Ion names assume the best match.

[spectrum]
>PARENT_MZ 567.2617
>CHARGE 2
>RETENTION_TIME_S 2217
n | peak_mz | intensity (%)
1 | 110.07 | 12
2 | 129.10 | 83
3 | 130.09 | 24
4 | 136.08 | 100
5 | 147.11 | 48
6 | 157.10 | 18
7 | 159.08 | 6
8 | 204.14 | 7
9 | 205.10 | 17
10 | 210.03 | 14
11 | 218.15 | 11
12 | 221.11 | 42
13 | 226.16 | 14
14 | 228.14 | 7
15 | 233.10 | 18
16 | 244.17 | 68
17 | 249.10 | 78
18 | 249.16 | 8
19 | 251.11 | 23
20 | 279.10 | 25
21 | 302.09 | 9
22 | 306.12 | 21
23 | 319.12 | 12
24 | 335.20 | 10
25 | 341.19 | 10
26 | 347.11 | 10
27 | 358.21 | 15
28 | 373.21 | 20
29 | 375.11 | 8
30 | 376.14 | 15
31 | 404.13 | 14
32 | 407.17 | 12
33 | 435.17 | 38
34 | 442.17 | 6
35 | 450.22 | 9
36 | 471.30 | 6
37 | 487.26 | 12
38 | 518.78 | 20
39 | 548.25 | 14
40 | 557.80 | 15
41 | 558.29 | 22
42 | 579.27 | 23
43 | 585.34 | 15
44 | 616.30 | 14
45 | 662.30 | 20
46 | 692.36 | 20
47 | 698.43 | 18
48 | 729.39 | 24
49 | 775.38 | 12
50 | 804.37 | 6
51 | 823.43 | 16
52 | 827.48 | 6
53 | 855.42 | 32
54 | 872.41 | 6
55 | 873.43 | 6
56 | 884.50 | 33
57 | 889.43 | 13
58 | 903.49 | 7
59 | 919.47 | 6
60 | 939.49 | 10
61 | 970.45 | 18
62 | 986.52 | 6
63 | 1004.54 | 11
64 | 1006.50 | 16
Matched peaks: y1-H2O = 129.10, y1-NH3 = 130.09, imm. Y = 136.08, y1 = 147.11, a2 = 251.11, b2 = 279.10, y3 = 335.20, b3 = 442.17, y4 = 450.22, y5 = 579.27, y6 = 692.36, y7 = 855.42, y8 = 970.45
First choice: YDYLEDTSK, very high
Formula: C50H72N10O20
Calculated monoisotopic mass: 1132.4924 Da
Explained intensity: 33%
Cleavages seen: 7 of 8
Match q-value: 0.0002
Protein match: Uncharacterized protein (CNY62_02905, A0A291BW23)
Location: 934-942
Protein's organism: Brochothrix thermosphacta
Precursor neutral mass: 1132.509 Da

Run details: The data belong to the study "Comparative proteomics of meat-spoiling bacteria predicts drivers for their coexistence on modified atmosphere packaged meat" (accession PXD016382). Sample conditions: material: bacterial cells; medium: meat simulation medium; time: exponential growth phase. Enzyme: trypsin. Instrument: Q Exactive HF-X; fragmentation: HCD.